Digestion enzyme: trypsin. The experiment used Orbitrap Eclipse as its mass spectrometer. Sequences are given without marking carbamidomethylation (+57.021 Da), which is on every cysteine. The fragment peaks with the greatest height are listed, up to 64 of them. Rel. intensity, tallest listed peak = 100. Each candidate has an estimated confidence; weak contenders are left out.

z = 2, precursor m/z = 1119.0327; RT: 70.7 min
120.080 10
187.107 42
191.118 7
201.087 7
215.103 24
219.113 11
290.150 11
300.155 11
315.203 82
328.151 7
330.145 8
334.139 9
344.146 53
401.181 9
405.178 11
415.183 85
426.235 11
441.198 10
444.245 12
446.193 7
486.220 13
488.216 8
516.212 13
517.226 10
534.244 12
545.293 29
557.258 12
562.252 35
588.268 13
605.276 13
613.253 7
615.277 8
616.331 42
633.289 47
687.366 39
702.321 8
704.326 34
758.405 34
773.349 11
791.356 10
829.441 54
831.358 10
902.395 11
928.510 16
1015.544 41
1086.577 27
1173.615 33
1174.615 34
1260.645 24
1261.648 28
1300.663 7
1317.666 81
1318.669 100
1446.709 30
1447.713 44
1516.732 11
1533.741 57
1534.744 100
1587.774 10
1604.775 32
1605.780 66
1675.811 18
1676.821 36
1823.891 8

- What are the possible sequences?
  DVEAFAASEGSSASVAAAATEPAK (near certain, 99%)

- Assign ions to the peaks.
  120.080 imm F; 187.107 a2; 191.118 int AF-CO; 201.087 int EA; 215.103 b2; 219.113 int AF; 290.150 int AFA; 300.155 int VEA; 315.203 y3; 328.151 int TEP; 344.146 b3; 415.183 b4; 426.235 y4-H2O; 444.245 y4; 545.293 y5; 562.252 b5; 615.277 b6-H2O; 616.331 y6; 633.289 b6; 687.366 y7; 704.326 b7; 758.405 y8; 773.349 b8-H2O; 791.356 b8; 829.441 y9; 902.395 b9-H2O; 928.510 y10; 1015.544 y11; 1086.577 y12; 1173.615 y13; 1174.615 y13 isotope; 1260.645 y14; 1261.648 y14 isotope; 1317.666 y15; 1318.669 y15 isotope; 1446.709 y16; 1447.713 y16 isotope; 1533.741 y17; 1534.744 y17 isotope; 1604.775 y18; 1675.811 y19

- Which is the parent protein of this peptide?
  Dihydrolipoamide acetyltransferase component of pyruvate dehydrogenase complex (KIW84_065047, A0A9D5A927, Pisum sativum), residues 213 to 236.

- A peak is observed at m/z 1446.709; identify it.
  Ion: y16. m/z: 1446.709. Corresponds to the last 16 residues (EGSSASVAAAATEPAK), charge 1+.